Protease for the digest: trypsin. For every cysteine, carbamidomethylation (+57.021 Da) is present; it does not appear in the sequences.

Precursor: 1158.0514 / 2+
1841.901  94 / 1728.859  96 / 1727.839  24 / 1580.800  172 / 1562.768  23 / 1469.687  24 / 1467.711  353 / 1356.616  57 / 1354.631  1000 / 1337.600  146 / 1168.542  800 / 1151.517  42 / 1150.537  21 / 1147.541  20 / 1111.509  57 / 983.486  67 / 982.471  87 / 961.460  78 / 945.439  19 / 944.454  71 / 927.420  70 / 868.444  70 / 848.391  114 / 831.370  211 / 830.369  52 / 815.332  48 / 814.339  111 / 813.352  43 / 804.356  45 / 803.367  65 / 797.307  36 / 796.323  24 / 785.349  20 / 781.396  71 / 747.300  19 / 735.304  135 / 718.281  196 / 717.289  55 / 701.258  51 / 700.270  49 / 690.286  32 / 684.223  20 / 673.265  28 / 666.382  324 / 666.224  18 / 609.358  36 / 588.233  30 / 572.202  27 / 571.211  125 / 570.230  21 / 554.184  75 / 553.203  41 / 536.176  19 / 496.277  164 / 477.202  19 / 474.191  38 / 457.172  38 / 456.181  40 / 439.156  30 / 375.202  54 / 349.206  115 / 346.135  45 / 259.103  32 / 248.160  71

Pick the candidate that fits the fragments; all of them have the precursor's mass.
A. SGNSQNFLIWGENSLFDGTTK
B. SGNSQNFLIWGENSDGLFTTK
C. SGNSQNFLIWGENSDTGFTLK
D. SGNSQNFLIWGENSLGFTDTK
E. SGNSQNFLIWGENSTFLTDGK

B: SGNSQNFLIWGENSDGLFTTK.

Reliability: 99%
Ions assigned: y2 (248.16) | y3 (349.21) | y4 (496.28) | y5 (609.36) | y6 (666.38) | y7 (781.40) | y8 (868.44) | y9 (982.47) | y10 (1111.51) | y11 (1168.54) | y12 (1354.63) | y13 (1467.71) | y14 (1580.80) | y15 (1727.84) | y16 (1841.90) | b3 (259.10) | b4 (346.14) | b5 (474.19) | b6 (588.23) | b7 (735.30) | b8 (848.39) | b9 (961.46) | b10 (1147.54) | y11-H2O (1150.54) | y11-NH3 (1151.52) | y12-NH3 (1337.60) | y14-H2O (1562.77) | b5-H2O (456.18) | b5-NH3 (457.17) | b6-H2O (570.23) | b6-NH3 (571.21) | b7-H2O (717.29) | b7-NH3 (718.28) | b8-H2O (830.37) | b8-NH3 (831.37) | b9-NH3 (944.45) | NFL internal (375.20)